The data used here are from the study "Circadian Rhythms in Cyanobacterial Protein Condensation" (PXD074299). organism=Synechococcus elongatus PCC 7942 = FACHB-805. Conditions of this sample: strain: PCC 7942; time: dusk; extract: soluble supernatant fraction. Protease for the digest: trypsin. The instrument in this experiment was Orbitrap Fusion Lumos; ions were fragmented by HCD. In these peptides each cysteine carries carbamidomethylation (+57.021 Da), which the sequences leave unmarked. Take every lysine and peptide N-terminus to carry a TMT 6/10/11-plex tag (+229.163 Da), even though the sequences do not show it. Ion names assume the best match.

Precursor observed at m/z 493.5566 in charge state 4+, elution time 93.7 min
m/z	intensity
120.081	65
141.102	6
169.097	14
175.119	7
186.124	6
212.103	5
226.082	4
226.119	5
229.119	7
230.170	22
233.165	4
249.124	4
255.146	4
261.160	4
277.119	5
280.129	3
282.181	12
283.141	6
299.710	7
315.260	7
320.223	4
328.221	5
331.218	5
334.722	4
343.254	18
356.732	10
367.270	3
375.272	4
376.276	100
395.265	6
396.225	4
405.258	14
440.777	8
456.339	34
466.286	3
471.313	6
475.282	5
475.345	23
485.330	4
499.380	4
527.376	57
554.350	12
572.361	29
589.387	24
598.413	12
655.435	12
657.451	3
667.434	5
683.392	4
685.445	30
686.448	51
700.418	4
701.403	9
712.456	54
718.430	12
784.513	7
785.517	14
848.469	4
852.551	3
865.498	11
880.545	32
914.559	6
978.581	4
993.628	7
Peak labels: y1 +K = 376.28, y2 +V = 475.35, y3 +N = 589.39, y4 +E = 718.43, y5 +F = 865.50, y6 +L = 978.58, b1 +L = 343.25, b2 +L = 456.34, b3 +A = 527.38, b4 +A = 598.41, b5 +G = 655.44, b6 +G = 712.46, b8 +PA = 880.55, b9 +L = 993.63, y3-NH3 = 572.36, y4-H2O = 700.42, y4-NH3 = 701.40, y5-NH3 = 848.47, a1 = 315.26, a3 = 499.38, a8 = 852.55, int(PA-CO) = 141.10, int(PA) = 169.10, int(GGP) = 212.10, int(GPA) = 226.12, int(LF-CO) = 233.17, int(FE-CO) = 249.12, int(LF) = 261.16, int(FE) = 277.12, int(PAL) = 282.18, int(AGGP) = 283.14, int(PALL) = 395.27, imm F = 120.08, whole tag = 230.17
Candidate sequences:
1. LLAAGGPALLFENVK 99%
Calculated monoisotopic mass: 1970.1970 Da | Intensity explained: 71% | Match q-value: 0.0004 | Neutral mass: 1970.197 Da | Residues the ladder does not order: P7-A8